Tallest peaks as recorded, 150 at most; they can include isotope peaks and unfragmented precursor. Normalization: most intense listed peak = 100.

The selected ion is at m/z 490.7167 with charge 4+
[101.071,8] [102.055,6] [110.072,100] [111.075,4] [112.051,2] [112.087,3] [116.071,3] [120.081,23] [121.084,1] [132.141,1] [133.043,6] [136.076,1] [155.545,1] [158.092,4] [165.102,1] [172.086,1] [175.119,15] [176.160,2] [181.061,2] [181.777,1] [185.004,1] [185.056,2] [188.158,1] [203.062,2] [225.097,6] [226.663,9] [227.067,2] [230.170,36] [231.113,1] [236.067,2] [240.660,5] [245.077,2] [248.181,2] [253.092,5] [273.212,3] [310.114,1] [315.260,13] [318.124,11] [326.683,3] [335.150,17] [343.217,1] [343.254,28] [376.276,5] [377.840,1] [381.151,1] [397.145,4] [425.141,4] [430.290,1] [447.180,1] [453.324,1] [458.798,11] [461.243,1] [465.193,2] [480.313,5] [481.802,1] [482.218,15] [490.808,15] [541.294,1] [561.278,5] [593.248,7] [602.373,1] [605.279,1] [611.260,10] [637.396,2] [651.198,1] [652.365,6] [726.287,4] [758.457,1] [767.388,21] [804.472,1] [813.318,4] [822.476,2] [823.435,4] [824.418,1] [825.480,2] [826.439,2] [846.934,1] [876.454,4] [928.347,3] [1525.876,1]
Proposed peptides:
1. [TMT6plex]-LHGDDHQDSDEFC[Carbamidomethyl]R (99%)
Modified residues: a TMT 6/10/11-plex tag on the N-terminus and carbamidomethylation on C13
Elemental formula: C77[13C]4H119N24[15N]O30S
Theoretical neutral mass: 1958.8380 Da
Backbone bonds with an ion: 11 of 13
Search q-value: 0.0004
Neutral mass: 1958.838 Da
Cleavage: one end was not made by the enzyme
Order not fixed by the main ion series: G3-D4, H6-Q7
Marked peaks:
101.071,Imm-Q
102.055,Imm-E
110.072,Imm-H
111.075,Imm-H 13C
112.087,Imm-R-NH3
120.081,Imm-F
121.084,Imm-F 13C
133.043,Imm-C(cam)
158.092,y1-NH3
175.119,y1
225.097,internal DH-CO
227.067,internal DE-H2O
230.170,cleaved tag
240.660,b2(2+)
245.077,internal DE
253.092,internal DH
310.114,internal HGD
315.260,a1
318.124,y2-NH3
326.683,b4(2+)
335.150,y2
343.254,b1
381.151,internal DHQ
425.141,internal HGDD
465.193,y3-NH3
480.313,b2
482.218,y3
593.248,y4-H2O
611.260,y4
652.365,b4
726.287,y5
767.388,b5
813.318,y6
928.347,y7

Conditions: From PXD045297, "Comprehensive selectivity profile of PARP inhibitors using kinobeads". The sample is from Homo sapiens. Sample conditions: material: lysate mix of HEK293, K-562, HepG2 cells and placenta; method: kinobeads pull-down, TMT labelled. The peptides come from proteins digested with trypsin.